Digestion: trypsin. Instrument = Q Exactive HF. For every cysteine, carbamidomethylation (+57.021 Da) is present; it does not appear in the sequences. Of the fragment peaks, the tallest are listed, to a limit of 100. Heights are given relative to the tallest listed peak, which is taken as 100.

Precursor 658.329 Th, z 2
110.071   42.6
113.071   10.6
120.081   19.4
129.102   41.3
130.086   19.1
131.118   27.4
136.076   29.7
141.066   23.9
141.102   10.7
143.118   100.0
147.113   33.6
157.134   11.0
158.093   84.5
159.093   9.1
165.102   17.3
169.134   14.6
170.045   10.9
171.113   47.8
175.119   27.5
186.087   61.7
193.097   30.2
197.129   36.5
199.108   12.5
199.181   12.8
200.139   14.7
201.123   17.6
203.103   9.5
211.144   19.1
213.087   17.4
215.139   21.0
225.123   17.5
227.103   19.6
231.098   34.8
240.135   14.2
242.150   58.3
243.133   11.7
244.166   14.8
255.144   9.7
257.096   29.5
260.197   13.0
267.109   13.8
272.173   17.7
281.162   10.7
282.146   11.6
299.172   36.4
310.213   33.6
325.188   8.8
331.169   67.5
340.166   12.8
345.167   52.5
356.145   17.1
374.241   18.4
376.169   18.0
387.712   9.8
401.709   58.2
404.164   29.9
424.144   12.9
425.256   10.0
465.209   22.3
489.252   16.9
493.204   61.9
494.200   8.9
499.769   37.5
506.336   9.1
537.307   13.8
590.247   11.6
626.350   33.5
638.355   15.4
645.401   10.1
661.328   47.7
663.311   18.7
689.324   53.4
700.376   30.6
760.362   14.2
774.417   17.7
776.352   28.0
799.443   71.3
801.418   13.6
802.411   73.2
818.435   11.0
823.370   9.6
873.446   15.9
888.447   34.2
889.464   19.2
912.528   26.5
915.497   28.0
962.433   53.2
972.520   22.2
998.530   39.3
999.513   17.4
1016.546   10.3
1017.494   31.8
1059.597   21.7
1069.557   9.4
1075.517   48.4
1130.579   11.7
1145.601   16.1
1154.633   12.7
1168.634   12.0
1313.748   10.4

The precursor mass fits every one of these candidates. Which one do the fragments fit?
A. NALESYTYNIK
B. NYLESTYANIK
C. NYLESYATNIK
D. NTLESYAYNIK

Pick A, NALESYTYNIK. Ion matches (b and y): 11 for A, 3 for B, 3 for C and 4 for D.

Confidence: very strong
Peak annotations:
y1: 147.113
y2: 260.197
y3: 374.241
y4: 537.307
y5: 638.355
y6: 801.418
y7: 888.447
y8: 1017.494
y9: 1130.579
b2: 186.087
b3: 299.172
y1-H2O: 129.102
y1-NH3: 130.086
b3-H2O: 281.162
b3-NH3: 282.146
a2: 158.093
imm. Y: 136.076